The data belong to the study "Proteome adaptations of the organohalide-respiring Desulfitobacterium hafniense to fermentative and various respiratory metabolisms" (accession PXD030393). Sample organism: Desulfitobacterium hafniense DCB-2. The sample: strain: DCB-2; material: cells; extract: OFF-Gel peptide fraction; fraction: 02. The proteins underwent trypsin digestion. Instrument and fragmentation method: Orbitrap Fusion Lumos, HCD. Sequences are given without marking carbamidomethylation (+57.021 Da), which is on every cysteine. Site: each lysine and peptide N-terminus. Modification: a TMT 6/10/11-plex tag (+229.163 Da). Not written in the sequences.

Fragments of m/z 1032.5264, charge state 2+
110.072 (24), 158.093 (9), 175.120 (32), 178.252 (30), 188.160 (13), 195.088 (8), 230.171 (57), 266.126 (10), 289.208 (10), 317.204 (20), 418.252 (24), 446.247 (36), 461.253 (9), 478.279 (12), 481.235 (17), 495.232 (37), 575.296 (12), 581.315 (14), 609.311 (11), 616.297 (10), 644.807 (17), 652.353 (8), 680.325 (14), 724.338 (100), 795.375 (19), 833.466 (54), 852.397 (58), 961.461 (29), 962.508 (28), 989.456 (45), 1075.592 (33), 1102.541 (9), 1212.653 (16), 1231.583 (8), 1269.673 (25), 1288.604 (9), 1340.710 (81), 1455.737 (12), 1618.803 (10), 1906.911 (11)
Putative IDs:
  SEYDAGHIEGALNFGVR [almost certain]
Modifications: only the fixed ones
Mass error: +5.2 ppm
Share of listed intensity explained: 88%
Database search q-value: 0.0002
Taxon: Desulfitobacterium hafniense
Precursor neutral mass: 2063.038 Da
Order not shown by the fragments: L12-N13, F14-V16
Fragment assignments: Imm-H (110.07); y1-NH3 (158.09); y1 (175.12); GH internal (195.09); intact tag (230.17); AGH internal (266.13); a1 (289.21); b1 (317.20); a2 (418.25); b2 (446.25); y4-NH3 (461.25); y4 (478.28); y5-NH3 (575.30); a3 (581.32); b3 (609.31); b9++ (616.30); b10++ (644.81); b11++ (680.33); b4 (724.34); b5 (795.38); y8 (833.47); b6 (852.40); a7 (961.46); y9 (962.51); b7 (989.46); y10 (1075.59); b8 (1102.54); y11 (1212.65); b9 (1231.58); y12 (1269.67); b10 (1288.60); y13 (1340.71); y14 (1455.74); y15 (1618.80)